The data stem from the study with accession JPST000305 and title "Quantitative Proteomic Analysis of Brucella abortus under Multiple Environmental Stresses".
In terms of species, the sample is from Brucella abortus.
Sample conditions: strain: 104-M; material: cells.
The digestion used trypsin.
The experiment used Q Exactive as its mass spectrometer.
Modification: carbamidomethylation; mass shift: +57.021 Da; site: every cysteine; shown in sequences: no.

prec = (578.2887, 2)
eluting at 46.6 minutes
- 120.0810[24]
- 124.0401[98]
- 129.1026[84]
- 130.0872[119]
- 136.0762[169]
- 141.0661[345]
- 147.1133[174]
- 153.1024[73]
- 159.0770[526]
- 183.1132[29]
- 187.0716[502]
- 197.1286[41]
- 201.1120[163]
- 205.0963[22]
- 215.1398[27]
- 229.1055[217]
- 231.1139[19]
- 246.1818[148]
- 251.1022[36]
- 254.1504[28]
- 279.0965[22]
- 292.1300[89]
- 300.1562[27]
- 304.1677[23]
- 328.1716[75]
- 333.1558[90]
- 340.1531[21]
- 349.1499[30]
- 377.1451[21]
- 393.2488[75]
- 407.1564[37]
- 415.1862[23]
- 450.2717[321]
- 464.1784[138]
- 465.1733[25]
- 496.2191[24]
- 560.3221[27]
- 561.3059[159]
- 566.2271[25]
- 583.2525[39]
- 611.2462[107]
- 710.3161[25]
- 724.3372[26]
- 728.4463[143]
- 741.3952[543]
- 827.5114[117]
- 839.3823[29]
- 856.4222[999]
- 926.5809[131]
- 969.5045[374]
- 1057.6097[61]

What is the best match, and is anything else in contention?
{"GEIDYQGFVK": "99%"}

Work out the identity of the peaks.
m/z 856.42: y7
m/z 741.40: y6
m/z 159.08: a2
m/z 187.07: b2
m/z 969.50: y8
m/z 450.27: y4
m/z 147.11: y1
m/z 136.08: Imm-Y
m/z 561.31: y5-NH3
m/z 246.18: y2
m/z 464.18: internal-DYQG
m/z 130.09: y1-NH3
m/z 333.16: internal-QGF
m/z 292.13: internal-YQ
m/z 129.10: y1-H2O
m/z 393.25: y3
m/z 407.16: internal-DYQ
m/z 251.10: internal-DY-CO
m/z 349.15: internal-YQG
m/z 300.16: b3
m/z 496.22: internal-YQGF
m/z 120.08: Imm-F
m/z 304.17: internal-GFV
m/z 415.19: b4
m/z 205.10: internal-GF
m/z 279.10: internal-DY

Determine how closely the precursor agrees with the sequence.
Compared with the calculated m/z (578.2877), the error amounts to +1.8 ppm.

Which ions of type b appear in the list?
b2, b3 and b4.

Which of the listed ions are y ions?
y1, y2, y3, y4, y6, y7 and y8.

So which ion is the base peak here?
m/z 856.4222, ion y7, the last 7 residues (DYQGFVK), charge 1+.